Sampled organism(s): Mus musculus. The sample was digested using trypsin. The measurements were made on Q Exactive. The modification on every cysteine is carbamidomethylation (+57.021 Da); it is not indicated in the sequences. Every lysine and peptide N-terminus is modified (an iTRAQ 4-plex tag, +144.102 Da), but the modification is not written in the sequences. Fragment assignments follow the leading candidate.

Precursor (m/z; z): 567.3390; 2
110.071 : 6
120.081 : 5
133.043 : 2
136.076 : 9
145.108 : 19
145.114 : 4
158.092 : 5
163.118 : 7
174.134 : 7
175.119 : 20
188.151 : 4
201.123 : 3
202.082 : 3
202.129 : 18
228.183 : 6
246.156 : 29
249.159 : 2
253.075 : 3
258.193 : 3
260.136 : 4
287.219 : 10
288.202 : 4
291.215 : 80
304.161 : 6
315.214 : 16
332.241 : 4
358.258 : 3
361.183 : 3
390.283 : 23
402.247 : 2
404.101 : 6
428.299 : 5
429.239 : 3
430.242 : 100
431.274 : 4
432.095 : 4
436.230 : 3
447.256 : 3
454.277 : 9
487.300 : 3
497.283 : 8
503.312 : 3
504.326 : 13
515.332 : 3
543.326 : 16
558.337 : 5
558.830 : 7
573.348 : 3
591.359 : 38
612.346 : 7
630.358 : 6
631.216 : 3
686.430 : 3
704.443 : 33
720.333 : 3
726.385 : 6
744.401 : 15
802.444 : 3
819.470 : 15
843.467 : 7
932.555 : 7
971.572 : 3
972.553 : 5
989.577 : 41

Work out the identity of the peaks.
291.215 [y1 +K] | 390.283 [y2 +V] | 504.326 [y3 +N] | 591.359 [y4 +S] | 704.443 [y5 +I] | 819.470 [y6 +D] | 932.555 [y7 +L] | 202.129 [b1 +G] | 315.214 [b2 +L] | 430.242 [b3 +D] | 543.326 [b4 +I] | 630.358 [b5 +S] | 744.401 [b6 +N] | 843.467 [b7 +V] | 487.300 [y3-NH3] | 573.348 [y4-H2O] | 686.430 [y5-H2O] | 802.444 [y6-NH3] | 612.346 [b5-H2O] | 726.385 [b6-H2O] | 174.134 [a1] | 287.219 [a2] | 402.247 [a3] | 515.332 [a4] | 558.337 [precursor-H2O++] | 558.830 [precursor-NH3++] | 201.123 [internal-IS] | 202.082 [internal-SN] | 145.108 [intact tag]

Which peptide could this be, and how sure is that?
GLDISNVK, 99%

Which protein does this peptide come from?
Putative ATP-dependent RNA helicase Pl10 (D1Pas1, P16381), residues 503 to 510 (not unique: other genes encoding it, 2).